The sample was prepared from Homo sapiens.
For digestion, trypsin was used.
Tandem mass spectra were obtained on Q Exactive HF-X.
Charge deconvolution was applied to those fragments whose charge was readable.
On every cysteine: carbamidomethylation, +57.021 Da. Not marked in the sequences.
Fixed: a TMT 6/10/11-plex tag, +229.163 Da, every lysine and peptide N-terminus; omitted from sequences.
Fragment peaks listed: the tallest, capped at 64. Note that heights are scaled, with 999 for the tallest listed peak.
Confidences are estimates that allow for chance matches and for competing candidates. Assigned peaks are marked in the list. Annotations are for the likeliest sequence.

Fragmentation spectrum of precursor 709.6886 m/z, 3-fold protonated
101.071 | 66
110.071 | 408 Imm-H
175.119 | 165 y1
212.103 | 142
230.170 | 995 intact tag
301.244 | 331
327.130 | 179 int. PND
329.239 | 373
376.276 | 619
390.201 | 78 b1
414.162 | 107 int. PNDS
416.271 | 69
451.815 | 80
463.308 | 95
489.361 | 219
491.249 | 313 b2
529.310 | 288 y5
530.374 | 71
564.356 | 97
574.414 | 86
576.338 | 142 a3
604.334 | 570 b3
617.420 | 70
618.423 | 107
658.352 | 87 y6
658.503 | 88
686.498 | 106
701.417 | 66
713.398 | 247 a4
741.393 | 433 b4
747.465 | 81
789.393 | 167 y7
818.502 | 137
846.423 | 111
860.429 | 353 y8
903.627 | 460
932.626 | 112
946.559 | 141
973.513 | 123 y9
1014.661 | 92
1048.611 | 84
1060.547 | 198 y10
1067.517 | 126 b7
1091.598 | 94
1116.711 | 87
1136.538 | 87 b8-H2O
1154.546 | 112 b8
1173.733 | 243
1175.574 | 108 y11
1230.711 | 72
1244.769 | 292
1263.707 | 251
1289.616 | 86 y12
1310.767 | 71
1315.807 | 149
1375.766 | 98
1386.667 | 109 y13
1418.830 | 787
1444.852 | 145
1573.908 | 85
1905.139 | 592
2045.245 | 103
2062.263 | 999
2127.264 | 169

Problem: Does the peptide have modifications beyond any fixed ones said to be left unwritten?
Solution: No, none to report.

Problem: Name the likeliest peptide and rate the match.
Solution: CTLHPNDSLAMEGPLSR (confident)

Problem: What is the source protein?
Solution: Lethal(2) giant larvae protein homolog 1 (LLGL1, Q15334), residues 636 to 652.

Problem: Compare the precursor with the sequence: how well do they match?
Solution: m/z (calc) = 709.6890; error = -0.6 ppm.